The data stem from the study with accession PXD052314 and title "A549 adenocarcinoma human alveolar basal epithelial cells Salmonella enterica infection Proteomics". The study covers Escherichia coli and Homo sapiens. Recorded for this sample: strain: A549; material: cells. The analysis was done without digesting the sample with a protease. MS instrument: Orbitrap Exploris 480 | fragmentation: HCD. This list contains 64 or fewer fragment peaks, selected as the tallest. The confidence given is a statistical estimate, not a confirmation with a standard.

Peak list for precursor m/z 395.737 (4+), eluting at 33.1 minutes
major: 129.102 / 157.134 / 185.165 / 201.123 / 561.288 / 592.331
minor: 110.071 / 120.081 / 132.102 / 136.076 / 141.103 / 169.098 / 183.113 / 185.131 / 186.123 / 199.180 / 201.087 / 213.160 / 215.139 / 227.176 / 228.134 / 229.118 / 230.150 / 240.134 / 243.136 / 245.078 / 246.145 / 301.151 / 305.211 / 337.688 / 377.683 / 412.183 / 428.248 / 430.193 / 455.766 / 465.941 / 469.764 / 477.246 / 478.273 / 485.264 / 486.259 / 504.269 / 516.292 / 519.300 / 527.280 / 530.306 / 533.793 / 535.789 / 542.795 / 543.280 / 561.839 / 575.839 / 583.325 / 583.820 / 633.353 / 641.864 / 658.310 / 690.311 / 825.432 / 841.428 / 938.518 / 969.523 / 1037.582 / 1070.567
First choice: AIIVLTKSGRSAHQV - 0.99
Modified residues: none
Elemental formula: C69H122N22O20
Calculated mass: 1578.9206 Da
Explained intensity: 31%
Cleavages seen: 7 of 14
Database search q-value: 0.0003
Protein match: Pyruvate kinase PKM (PKM, P14618)
Observed mass: 1578.919 Da
Residues the ladder does not order: A1-I2, S8-H13, Q14-V15
Fragment assignments:
mz,ion
246.15,y2
841.43,y8
969.52,y9
485.26,y9^2
1070.57,y10
535.79,y10^2
592.33,y11^2
641.86,y12^2
428.25,y12^3
465.94,y13^3
185.13,b2
228.13,y2-H2O
229.12,y2-NH3
527.28,y10-NH3^2
583.33,y11-H2O^2
583.82,y11-NH3^2
633.35,y12-NH3^2
157.13,a2
110.07,H immonium